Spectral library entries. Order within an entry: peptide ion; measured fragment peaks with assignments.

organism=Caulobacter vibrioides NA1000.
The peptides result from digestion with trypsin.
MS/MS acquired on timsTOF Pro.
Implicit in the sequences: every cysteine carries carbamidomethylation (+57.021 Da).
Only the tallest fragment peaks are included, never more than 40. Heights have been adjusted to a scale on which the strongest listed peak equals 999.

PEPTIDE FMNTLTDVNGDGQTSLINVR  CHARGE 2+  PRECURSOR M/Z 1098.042
274.185 25 y2
276.195 32
301.185 23
329.124 28
330.154 25
388.229 133 y3
389.223 25
393.162 56 b3
442.211 41
476.200 65 b4-H2O
478.192 22
494.209 54 b4
501.310 28 y4
502.314 40
561.278 23
579.300 28 a5
580.300 74 y11²⁺
589.289 153 b5-H2O
607.293 160 b5
614.400 72 y5
672.319 35
692.323 36
701.434 79 y6
708.298 27
708.335 34 b6
802.476 30 y7
906.400 74
922.444 25 b8
950.468 30 y18-NH3²⁺
988.560 31
1037.491 22
1068.523 26
1080.531 59
1088.207 23
1090.504 35
1091.037 34
1273.646 61 y12
1372.728 27 y13
2178.058 274
2195.072 999 precursor
Match confidence: almost certain, 99%

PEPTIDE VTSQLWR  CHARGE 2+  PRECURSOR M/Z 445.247
249.122 71
272.170 95
272.177 59 internal LW-CO
299.141 63
300.172 40 internal LW
301.185 54
302.148 50
316.180 36
324.182 48
327.143 42
330.183 53
340.139 50
361.203 43 y2
382.177 130
385.271 66
396.224 44
430.233 40
457.253 163 y3-NH3
458.203 49
474.278 148 y3
476.293 47
494.296 244
501.253 42
529.297 49 b5
545.349 37
578.275 60
584.312 144
584.331 78 y4-H2O
585.383 36
602.341 243 y4
612.276 49
612.291 51
671.339 43
671.363 57 y5-H2O
689.371 999 y5
704.409 40
745.279 43
774.398 36
790.417 402 y6
801.414 45
Match confidence: almost certain, 99%

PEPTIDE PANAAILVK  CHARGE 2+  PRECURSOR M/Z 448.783
246.176 123 y2
257.126 227 internal ANA
283.143 148 b3
285.150 121
311.129 87
326.178 96
328.160 643 internal ANAA
351.277 84
353.189 131
354.179 257 b4
359.264 402 y3
370.206 383 internal NAAI
381.193 121
398.219 115
401.217 80
408.188 175 b5-NH3
425.201 168
425.214 333 b5
441.243 115
472.350 152 y4
483.293 333
493.276 241
510.304 111 a6
520.268 772
536.322 87
538.297 727 b6
540.312 168
543.400 123
554.327 182
565.333 135
566.341 141
583.358 112
614.424 381 y6
651.390 104 b7
653.404 91
728.468 939 y7
740.439 115
799.508 999 y8
879.539 418
896.549 197
Match confidence: almost certain, 99%

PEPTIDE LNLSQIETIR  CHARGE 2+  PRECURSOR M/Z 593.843
211.106 48 b2-NH3
228.135 91 b2
284.159 40
288.200 56 y2
311.173 43
330.186 53
341.215 47 b3
355.156 42
389.249 144 y3
393.215 55
410.240 38 b4-H2O
412.226 48
428.252 48 b4
457.276 39
500.283 68 y4-H2O
502.296 99
509.272 74
518.291 316 y4
539.293 51
585.322 38 precursor-NH3²⁺
585.824 39 precursor-NH3²⁺ M+1
613.284 52
615.379 50
629.303 75
631.377 411 y5
716.420 53
742.407 58 y6-NH3
759.437 402 y6
813.448 40
828.450 66 y7-H2O
831.458 130
846.445 44
846.469 999 y7
846.511 38
858.426 89
959.553 428 y8
999.505 47
1017.578 48
1056.562 58 y9-NH3
1073.605 91 y9
Match confidence: almost certain, 99%

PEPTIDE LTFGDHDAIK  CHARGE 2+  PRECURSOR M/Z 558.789
221.126 112
254.151 72
332.195 74
378.183 88 y7²⁺
410.202 77
425.147 94
429.691 86
438.216 80
439.156 72 internal DHDA
446.257 172 y4
461.262 93
488.264 117
496.189 163
507.242 96
530.233 81
539.186 72
542.272 74
553.237 100
572.208 123
583.325 150 y5
593.326 81
610.273 101
615.250 216
643.253 147
644.244 136
699.350 77
755.368 779 y7
756.333 226
805.452 113
851.417 85
858.380 136
869.424 119
902.440 895 y8
904.429 80
970.462 210 b9
986.470 79 y9-NH3
1003.483 999 y9
1003.496 190
1113.629 182
1115.585 356
Match confidence: almost certain, 99%